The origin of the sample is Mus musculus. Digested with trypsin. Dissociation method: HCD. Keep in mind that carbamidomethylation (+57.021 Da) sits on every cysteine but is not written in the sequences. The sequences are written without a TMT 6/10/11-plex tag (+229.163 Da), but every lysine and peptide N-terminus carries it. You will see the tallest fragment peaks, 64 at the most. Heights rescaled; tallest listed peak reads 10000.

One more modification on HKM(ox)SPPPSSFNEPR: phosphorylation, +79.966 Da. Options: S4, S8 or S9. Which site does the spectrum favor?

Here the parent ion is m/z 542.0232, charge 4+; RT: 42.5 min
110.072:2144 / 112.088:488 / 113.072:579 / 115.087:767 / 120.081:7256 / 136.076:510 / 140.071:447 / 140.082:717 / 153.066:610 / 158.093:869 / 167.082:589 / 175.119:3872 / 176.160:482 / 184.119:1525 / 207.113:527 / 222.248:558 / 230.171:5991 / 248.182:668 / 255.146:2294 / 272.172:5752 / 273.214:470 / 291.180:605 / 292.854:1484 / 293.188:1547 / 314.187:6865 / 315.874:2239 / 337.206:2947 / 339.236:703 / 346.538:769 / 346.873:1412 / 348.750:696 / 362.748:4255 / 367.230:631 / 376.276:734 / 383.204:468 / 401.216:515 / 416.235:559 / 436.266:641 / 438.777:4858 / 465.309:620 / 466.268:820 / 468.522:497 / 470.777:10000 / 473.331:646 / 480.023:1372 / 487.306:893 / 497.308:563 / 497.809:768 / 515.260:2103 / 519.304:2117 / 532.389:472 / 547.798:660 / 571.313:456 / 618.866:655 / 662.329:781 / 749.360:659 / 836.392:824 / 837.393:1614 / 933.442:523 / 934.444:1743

The assignment to S4 agrees with y7 at 836.392 and y8 at 933.442, while the assignment to S8 does not. The ion evidence from y6 at 749.360, y7 at 836.392 and y8 at 933.442 matches a modified S4 and not a modification on S9. So it is S4: HKM(ox)S(ph)PPPSSFNEPR.

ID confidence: secure
Peak labels: 110.07 (imm H) | 112.09 (imm R-NH3) | 120.08 (imm F) | 158.09 (y1-NH3) | 175.12 (y1) | 184.12 (b1 2+) | 230.17 (cleaved tag) | 255.15 (y2-NH3) | 272.17 (y2) | 291.18 (b3 3+) | 339.24 (a1) | 362.75 (b2 2+) | 367.23 (b1) | 383.20 (y3-H2O) | 401.22 (y3) | 436.27 (b3 2+) | 470.78 (b4-H3PO4 2+) | 515.26 (y4) | 519.30 (b5-H3PO4 2+) | 662.33 (y5) | 749.36 (y6) | 836.39 (y7) | 933.44 (y8)